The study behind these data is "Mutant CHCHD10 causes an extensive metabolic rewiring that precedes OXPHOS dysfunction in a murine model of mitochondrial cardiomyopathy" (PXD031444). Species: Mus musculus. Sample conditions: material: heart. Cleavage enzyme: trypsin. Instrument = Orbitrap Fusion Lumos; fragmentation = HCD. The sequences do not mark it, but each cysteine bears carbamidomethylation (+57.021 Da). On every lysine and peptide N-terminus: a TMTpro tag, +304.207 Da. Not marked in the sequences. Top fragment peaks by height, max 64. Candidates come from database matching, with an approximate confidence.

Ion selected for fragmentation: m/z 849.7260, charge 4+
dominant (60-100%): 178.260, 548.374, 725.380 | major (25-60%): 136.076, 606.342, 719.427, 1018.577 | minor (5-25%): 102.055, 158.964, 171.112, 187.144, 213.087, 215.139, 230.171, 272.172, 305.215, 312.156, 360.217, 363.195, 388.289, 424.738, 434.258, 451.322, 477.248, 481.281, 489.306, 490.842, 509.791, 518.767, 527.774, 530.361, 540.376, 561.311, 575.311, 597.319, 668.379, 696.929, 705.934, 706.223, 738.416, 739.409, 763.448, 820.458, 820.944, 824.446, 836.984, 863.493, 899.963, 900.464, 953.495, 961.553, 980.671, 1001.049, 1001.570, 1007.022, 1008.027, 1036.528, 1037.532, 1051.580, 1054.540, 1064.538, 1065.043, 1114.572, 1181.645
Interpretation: ETAIELGYLTAEQFDEW(+15.99)VKPK
Estimated confidence: tentative, 40%
Interpreted peaks: 451.322 is y1, 548.374 is y2, 980.671 is y3, 490.842 is y3²⁺, 540.376 is y4²⁺, 705.934 is y6²⁺, 763.448 is y7²⁺, 836.984 is y8²⁺, 1001.049 is y11²⁺, 1051.580 is y12²⁺, 434.258 is b1, 606.342 is b3, 719.427 is b4, 961.553 is b6, 1018.577 is b7, 1181.645 is b8, 530.361 is y2-H2O, 696.929 is y6-H2O²⁺, 863.493 is internal EW(+15.99)VK, 102.055 is E immonium, 136.076 is Y immonium, 305.215 is intact tag